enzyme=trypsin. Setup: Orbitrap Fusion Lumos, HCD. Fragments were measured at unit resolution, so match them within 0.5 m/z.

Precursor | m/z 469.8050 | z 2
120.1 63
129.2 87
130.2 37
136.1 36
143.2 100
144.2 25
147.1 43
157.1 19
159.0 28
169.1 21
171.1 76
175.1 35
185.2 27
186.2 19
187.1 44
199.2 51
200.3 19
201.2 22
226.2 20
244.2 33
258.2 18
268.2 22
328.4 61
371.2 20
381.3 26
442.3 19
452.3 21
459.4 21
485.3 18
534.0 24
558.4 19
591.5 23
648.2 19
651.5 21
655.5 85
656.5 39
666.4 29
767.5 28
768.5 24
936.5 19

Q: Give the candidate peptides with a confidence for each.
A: VALPVALQK
Confidence: confident, 99%
Other contenders: none close

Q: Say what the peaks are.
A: y1-H2O at 129.2; a2 at 143.2; y1 at 147.1; b2 at 171.1; y2-NH3 at 258.2; y6++ at 328.4; y3-NH3 at 371.2; b4 at 381.3; y4-NH3 at 442.3; a5 at 452.3; y4 at 459.4; y5 at 558.4; y6 at 655.5; y6 M+1 at 656.5; y7 at 768.5

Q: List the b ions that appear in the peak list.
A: b2 and b4.

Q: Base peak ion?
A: m/z 143.2 corresponds to a2, i.e. the first 2 residues (VA), charge 1+, minus CO.

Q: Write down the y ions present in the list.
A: y1, y4, y5, y6 and y7.

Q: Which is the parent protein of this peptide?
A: Orn/DAP/Arg decarboxylase 2 N-terminal domain-containing protein (A0A913XHZ9), residues 26 to 34.